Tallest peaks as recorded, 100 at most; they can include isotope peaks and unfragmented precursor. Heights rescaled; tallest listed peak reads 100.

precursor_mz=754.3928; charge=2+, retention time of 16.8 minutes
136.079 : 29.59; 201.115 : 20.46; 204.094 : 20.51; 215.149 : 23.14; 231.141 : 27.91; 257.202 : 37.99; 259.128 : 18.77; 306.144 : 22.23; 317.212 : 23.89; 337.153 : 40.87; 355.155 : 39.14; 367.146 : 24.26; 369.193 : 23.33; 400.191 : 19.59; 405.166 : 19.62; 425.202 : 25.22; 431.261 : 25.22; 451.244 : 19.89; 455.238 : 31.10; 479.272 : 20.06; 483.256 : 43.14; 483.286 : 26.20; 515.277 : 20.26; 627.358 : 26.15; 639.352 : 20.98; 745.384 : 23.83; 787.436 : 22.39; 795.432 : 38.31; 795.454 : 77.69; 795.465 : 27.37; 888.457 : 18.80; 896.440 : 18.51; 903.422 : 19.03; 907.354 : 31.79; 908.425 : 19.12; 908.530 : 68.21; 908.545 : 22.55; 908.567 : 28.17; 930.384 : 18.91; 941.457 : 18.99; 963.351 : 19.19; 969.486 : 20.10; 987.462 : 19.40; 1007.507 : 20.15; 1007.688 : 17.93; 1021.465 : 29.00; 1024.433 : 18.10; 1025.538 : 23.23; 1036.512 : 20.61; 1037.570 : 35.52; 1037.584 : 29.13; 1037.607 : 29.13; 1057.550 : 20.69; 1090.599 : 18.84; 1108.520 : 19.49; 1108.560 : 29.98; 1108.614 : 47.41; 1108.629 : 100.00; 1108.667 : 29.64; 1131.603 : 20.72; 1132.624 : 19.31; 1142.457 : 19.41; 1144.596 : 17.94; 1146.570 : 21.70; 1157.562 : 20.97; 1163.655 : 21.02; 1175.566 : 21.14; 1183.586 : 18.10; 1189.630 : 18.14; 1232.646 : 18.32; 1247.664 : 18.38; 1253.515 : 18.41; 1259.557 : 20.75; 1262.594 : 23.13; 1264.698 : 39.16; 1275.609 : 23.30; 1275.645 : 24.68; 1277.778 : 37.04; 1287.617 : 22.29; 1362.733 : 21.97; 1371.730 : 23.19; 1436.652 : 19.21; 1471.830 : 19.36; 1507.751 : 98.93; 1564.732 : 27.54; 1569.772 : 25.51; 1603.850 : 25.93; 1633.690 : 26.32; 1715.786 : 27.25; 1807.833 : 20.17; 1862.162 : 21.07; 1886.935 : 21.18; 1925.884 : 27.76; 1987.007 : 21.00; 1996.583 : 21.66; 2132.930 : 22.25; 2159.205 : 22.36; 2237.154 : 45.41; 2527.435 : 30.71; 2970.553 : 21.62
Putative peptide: QDGVAELGVRPGGGPV (probable, 90%)
Elemental formula: C64H106N20O22
Precursor error: -5.3 ppm
Matched intensity: 18%
Backbone bonds with an ion: 7 of 15
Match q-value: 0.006
Source protein: Immunoglobulin superfamily member 8 (IGSF8, Q969P0)
Taxon: Homo sapiens
Neutral mass: 1506.771 Da
Order taken from the database: Q1-D2, G3-V4, G8-V9, P11-V16
Interpreted peaks: 483.256 = y6, 639.352 = y7, 795.454 = y9, 908.530 = y10, 1037.570 = y11, 1108.614 = y12, 1264.698 = y14, 400.191 = b4, 1025.538 = b10, 1090.599 = y12-H2O, 1247.664 = y14-NH3, 1007.507 = b10-H2O, 1275.645 = b14-H2O, 745.384 = p-H2O(2+)

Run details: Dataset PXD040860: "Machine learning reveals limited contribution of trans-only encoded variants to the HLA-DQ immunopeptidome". This one is from Homo sapiens. HLA-DQ-bound peptides were purified with an HLA-DQ-specific antibody from 16 HLA-homozygous B lymphoblastoid cell lines covering 14 frequent HLA-DQ molecules. The data were used to train and evaluate a peptide presentation predictor and to test whether trans-only HLA-DQ alpha/beta variants contribute to the HLA-DQ immunopeptidome. Each cell line's eluate was fractionated by reversed-phase HPLC, and each fraction was run separately. Conditions of this sample: run type: fraction series; strain: IHW09072; material: HLA-homozygous B lymphoblastoid cells; medium: RPMI with 15% fetal bovine serum and sodium pyruvate; extract: HLA-DQ-bound peptides (SPVL3 antibody affinity eluate); fraction: RP-HPLC fraction 20. Sample preparation did not include digestion with a protease. Note that the instrument was TripleTOF 5600.